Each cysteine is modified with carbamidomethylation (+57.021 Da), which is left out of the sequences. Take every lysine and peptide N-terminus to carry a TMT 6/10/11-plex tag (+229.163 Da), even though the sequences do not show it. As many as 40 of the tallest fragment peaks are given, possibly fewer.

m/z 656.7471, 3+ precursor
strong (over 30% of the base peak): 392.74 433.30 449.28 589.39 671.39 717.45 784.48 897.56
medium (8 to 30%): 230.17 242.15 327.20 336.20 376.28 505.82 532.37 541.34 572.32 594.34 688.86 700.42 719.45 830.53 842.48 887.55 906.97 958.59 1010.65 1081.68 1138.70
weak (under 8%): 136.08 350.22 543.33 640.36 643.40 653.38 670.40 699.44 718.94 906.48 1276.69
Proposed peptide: SGPTVILLAGLQGVGK [99%]
Monoisotopic mass: 1967.2185 Da
Precursor error: +0.5 ppm
Bond coverage: 12 of 15
Observed mass: 1967.219 Da
Assigned peaks: 376.28 is y1 +K | 433.30 is y2 +G | 532.37 is y3 +V | 589.39 is y4 +G | 717.45 is y5 +Q | 830.53 is y6 +L | 887.55 is y7 +G | 958.59 is y8 +A | 572.32 is b4 | 671.39 is b5 +V | 784.48 is b6 +I | 897.56 is b7 +L | 1010.65 is b8 +L | 1081.68 is b9 +A | 1138.70 is b10 +G | 700.42 is y5-NH3 | 653.38 is b5-H2O | 643.40 is a5 | 242.15 is LQ internal | 230.17 is cleaved tag

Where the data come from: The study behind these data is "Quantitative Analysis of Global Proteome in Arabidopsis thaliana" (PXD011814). Species sampled: Arabidopsis thaliana. Recorded for this sample: material: seedling. Digestion was done with trypsin. Spectra were acquired by HCD fragmentation; the instrument was Q Exactive.